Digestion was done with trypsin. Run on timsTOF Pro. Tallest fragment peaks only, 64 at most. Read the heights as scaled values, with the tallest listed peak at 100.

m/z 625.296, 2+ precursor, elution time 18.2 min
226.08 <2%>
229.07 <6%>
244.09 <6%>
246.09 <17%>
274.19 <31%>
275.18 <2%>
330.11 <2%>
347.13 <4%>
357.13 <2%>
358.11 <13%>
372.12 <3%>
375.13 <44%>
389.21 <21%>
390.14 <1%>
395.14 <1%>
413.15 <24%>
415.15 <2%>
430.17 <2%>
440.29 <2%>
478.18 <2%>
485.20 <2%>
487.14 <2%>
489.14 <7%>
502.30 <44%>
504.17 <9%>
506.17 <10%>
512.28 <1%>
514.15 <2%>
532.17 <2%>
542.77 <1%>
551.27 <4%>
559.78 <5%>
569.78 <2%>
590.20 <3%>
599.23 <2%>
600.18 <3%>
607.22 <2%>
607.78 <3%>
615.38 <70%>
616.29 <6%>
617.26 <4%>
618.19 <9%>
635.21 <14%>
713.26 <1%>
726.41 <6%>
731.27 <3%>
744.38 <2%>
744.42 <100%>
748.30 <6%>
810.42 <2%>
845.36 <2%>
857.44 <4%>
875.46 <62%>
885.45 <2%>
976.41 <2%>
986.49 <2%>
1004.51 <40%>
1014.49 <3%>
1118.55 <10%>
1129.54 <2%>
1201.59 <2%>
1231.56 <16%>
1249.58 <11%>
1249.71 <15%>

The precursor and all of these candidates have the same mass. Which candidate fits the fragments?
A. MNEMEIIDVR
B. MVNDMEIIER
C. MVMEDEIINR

Selected: A, MNEMEIIDVR.

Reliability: high, 99%
Identified fragments: 226.08 -> int. NE-H2O | 229.07 -> b2-NH3 | 244.09 -> int. NE | 246.09 -> b2 | 274.19 -> y2 | 347.13 -> a3 | 357.13 -> b3-H2O | 358.11 -> b3-NH3 | 372.12 -> int. EME-H2O | 375.13 -> b3 | 389.21 -> y3 | 390.14 -> int. EME | 478.18 -> a4 | 489.14 -> b4-NH3 | 502.30 -> y4 | 504.17 -> int. NEME | 506.17 -> b4 | 551.27 -> y9-NH3++ | 559.78 -> y9++ | 607.22 -> a5 | 615.38 -> y5 | 616.29 -> parent-H2O++ | 618.19 -> b5-NH3 | 635.21 -> b5 | 726.41 -> y6-H2O | 731.27 -> b6-NH3 | 744.42 -> y6 | 748.30 -> b6 | 875.46 -> y7 | 976.41 -> b8 | 986.49 -> y8-H2O | 1004.51 -> y8 | 1118.55 -> y9 | 1249.58 -> parent